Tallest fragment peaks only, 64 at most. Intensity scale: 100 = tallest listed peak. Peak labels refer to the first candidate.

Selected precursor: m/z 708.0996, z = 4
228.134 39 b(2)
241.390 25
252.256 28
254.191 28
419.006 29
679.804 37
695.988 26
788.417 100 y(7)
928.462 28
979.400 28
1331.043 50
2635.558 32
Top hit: INPYM(+15.99)SNPC(+57.02)HIELILTEGEEVVQK - 0.60; else something else - 0.40
Neutral mass: 2828.369 Da

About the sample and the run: The sample was taken from Verticillium dahliae JR2. Recorded for this sample: strain: JR2; material: mycelium; medium: potato dextrose medium; time: 72 h growth; extract: GFP-Trap affinity pull-down. The protease here was trypsin. MS instrument: Q Exactive HF. Fragments with a clear isotope pattern were recalculated as singly charged ions.